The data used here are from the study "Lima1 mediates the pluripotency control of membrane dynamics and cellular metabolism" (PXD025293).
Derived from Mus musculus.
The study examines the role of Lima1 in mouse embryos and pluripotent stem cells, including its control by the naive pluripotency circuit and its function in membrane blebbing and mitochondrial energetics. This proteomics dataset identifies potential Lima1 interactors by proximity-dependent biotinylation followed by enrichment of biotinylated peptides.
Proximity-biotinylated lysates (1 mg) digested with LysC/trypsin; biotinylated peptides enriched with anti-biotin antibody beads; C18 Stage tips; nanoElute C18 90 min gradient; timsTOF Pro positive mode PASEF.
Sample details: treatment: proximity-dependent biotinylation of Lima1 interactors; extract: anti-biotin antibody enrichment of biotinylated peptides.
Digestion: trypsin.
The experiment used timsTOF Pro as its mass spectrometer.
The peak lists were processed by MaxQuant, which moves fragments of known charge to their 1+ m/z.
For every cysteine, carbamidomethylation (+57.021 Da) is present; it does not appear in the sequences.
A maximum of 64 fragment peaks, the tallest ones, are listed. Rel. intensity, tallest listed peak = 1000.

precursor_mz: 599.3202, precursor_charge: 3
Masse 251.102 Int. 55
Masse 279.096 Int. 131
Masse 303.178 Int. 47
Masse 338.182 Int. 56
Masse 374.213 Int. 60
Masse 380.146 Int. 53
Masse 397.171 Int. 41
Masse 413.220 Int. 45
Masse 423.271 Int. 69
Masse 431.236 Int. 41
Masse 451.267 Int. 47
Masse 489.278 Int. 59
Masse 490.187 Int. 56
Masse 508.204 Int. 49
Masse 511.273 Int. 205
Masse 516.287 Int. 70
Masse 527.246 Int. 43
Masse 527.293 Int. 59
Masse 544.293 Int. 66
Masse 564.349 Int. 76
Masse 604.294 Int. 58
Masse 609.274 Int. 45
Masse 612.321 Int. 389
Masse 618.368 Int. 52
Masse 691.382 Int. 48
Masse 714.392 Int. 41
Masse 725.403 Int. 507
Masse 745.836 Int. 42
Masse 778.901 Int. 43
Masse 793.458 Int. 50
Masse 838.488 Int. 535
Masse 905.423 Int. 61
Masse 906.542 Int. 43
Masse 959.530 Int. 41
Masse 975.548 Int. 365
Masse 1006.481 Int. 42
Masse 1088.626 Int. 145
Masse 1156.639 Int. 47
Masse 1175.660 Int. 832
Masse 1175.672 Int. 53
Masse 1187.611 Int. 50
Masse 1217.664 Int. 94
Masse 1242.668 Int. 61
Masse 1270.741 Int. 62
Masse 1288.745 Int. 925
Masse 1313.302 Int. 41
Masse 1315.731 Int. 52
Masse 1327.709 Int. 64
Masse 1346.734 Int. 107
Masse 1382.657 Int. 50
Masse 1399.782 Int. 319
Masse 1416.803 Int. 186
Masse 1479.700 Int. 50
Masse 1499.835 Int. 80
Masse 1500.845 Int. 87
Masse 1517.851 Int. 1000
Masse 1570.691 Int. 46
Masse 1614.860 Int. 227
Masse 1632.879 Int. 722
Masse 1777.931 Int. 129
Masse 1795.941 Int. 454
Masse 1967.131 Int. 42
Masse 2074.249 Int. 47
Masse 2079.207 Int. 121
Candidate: YDTQLSLHLLTHAGAR [0.99]
Mods: none
Chemical formula: C79H126N24O24
Mass error: +0.6 ppm
Share of listed intensity explained: 78%
Cleavages seen: 13 of 15
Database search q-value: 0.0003
Protein: Zinc finger protein 568 (Znf568, E9PYI1)
Species: Mus musculus
Neutral mass: 1794.939 Da
Fragment assignments: a2 (251.10) | b2 (279.10) | y3 (303.18) | int. SLH (338.18) | y4 (374.21) | b3 (380.15) | int. LSLH (451.27) | b4-H2O (490.19) | b4 (508.20) | y5 (511.27) | y6 (612.32) | y7 (725.40) | y8 (838.49) | y9 (975.55) | y10 (1088.63) | y11 (1175.66) | y12-H2O (1270.74) | y12 (1288.75) | y13-NH3 (1399.78) | y13 (1416.80) | y14-H2O (1499.84) | y14-H2O M+1 (1500.85) | y14 (1517.85) | y15-H2O (1614.86) | y15 (1632.88) | prec (1795.94)